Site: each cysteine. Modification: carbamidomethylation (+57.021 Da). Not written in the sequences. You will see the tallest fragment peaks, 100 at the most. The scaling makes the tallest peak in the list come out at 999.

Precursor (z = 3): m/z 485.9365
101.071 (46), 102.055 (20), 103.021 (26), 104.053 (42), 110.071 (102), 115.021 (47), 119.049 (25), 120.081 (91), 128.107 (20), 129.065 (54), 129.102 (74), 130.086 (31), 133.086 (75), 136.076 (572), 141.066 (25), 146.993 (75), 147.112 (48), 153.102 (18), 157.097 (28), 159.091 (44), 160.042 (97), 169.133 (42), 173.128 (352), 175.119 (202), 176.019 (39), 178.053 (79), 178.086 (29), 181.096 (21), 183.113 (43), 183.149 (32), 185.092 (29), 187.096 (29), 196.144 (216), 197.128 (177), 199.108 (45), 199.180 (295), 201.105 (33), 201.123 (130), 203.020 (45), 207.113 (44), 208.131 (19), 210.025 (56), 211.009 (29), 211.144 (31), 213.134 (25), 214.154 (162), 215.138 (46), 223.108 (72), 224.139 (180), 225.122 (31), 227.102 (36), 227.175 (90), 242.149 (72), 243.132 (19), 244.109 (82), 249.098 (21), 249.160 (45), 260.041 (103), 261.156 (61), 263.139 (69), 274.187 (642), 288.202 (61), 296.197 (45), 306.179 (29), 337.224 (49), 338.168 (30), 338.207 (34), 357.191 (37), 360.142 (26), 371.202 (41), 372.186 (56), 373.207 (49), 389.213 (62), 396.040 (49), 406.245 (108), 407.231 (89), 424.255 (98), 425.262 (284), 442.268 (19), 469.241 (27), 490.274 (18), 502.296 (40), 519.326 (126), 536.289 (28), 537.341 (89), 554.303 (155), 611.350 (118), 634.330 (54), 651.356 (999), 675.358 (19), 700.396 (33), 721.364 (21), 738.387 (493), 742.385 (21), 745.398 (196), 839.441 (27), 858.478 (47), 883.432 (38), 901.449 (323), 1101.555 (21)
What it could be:
1) QLLSIYSPEHIR 0.99
Mods: none | Formula: C66H106N18O19 | Theoretical neutral mass: 1454.7882 Da | Mass error: -0.3 ppm | Explained intensity: 56% | Protein: Unconventional myosin-VIIa (Myo7a, P97479) | Protein's organism: Mus musculus | Measured neutral mass: 1454.788 Da | Peptide ends: one end was not made by the enzyme | Order not fixed by the main ion series: Q1-L2, L3-S4
What each peak is:
- a1, 101.071
- imm(E), 102.055
- imm(H), 110.071
- imm(Y), 136.076
- internal SP-CO, 157.097
- internal LS-CO, 173.128
- y1, 175.119
- internal LS-H2O, 183.113
- internal SP, 185.092
- internal PE-CO, 199.108
- internal LL-CO, 199.180
- internal LS, 201.123
- y3++, 213.134
- a2, 214.154
- b2-H2O, 224.139
- b2-NH3, 225.122
- internal PE, 227.102
- internal LL, 227.175
- b2, 242.149
- y2, 288.202
- b3-H2O, 337.224
- b3-NH3, 338.207
- b4-H2O, 424.255
- y3, 425.262
- b4, 442.268
- y4-H2O, 536.289
- b5-H2O, 537.341
- y4, 554.303
- y5-NH3, 634.330
- y5, 651.356
- b6-H2O, 700.396
- y6-NH3, 721.364
- y6, 738.387
- y7-H2O, 883.432
- y7, 901.449

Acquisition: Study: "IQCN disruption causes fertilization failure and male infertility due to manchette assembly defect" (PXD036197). Species: Mus musculus. The study examines how loss of the IQ-motif protein IQCN causes sperm head defects and fertilization failure. Calmodulin was immunoprecipitated from testes of wild-type and Iqcn knockout mice (two per group) and co-precipitated proteins were quantified label-free by LC-MS to find calmodulin-binding proteins altered by IQCN loss. The peptides result from digestion with trypsin. Instrument of acquisition: Q Exactive HF. Fragments with a clear isotope pattern were recalculated as singly charged ions.